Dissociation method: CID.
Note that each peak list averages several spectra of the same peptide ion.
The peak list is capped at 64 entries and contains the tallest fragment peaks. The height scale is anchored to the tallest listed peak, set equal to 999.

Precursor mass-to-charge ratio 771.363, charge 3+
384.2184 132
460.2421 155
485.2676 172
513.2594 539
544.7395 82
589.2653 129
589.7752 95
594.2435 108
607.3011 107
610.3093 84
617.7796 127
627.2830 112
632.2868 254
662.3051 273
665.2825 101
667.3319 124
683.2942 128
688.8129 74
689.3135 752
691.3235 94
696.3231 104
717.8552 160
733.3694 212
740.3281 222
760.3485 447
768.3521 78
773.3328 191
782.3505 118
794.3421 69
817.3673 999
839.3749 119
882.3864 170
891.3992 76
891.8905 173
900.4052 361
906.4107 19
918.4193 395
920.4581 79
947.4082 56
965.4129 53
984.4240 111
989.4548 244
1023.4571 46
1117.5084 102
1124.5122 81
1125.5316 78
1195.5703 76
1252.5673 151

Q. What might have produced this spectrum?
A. LAGAAEPGDGPTSAGAATGAGGDVEGR [near certain]

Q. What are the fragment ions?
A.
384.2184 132 b5
460.2421 155 y4
485.2676 172 a6
513.2594 539 b6
544.7395 82 ?
589.2653 129 ?
589.7752 95 ?
594.2435 108 ?
607.3011 107 ?
610.3093 84 b7
617.7796 127 ?
627.2830 112 ?
632.2868 254 y6
662.3051 273 ?
665.2825 101 ?
667.3319 124 b8
683.2942 128 ?
688.8129 74 y16^2
689.3135 752 y7
691.3235 94 ?
696.3231 104 ?
717.8552 160 ?
733.3694 212 ?
740.3281 222 ?
760.3485 447 y8
768.3521 78 ?
773.3328 191 ?
782.3505 118 b9
794.3421 69 ?
817.3673 999 y9
839.3749 119 b10
882.3864 170 ?
891.3992 76 y21-H2O^2
891.8905 173 y21-NH3^2
900.4052 361 y21^2
906.4107 19 ?
918.4193 395 y10
920.4581 79 ?
947.4082 56 ?
965.4129 53 ?
984.4240 111 ?
989.4548 244 y11
1023.4571 46 ?
1117.5084 102 y13
1124.5122 81 b13
1125.5316 78 b13 isotope
1195.5703 76 ?
1252.5673 151 b15

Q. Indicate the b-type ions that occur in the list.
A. b5, b6, b7, b8, b9, b10, b13 and b15.

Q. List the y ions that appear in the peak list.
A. y4, y6, y7, y8, y9, y10, y11, y13, y16 and y21.